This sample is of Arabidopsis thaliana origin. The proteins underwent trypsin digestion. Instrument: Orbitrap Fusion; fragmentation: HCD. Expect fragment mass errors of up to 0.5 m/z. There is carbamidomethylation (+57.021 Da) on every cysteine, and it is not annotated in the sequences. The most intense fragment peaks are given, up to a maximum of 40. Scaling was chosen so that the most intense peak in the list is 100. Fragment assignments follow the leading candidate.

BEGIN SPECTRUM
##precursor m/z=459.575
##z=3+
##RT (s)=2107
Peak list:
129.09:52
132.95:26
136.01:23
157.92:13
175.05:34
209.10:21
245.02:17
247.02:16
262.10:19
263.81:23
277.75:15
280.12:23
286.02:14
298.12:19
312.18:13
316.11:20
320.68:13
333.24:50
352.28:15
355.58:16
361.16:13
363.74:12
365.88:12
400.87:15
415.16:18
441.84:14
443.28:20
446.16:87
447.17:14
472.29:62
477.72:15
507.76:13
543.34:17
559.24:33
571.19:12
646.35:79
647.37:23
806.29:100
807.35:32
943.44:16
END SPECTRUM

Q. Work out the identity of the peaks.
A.
175.05	y(1)
262.10	y(2)
333.24	y(3)
446.16	y(4)
559.24	y(5)
280.12	y(5)^2+
646.35	y(6)
806.29	y(7)
943.44	y(8)
472.29	y(8)^2+
507.76	y(9)^2+
543.34	y(10)^2+
571.19	b(5)
286.02	b(5)^2+
316.11	y(3)-NH3
136.01	Y immonium
447.17	y(4) isotope
647.37	y(6) isotope
807.35	y(7) isotope

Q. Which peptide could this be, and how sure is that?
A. KYAAHCSIIASR - 99%

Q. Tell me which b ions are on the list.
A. b5.

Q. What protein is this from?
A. Probable UDP-N-acetylglucosamine--peptide N-acetylglucosaminyltransferase SEC (SEC, Q9M8Y0), residues 558 to 569 (not unique: other genes encoding it, 3).

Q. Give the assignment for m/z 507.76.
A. The identity of the m/z 507.76 peak is y(9)^2+: the last 9 residues (AHCSIIASR), charge 2+.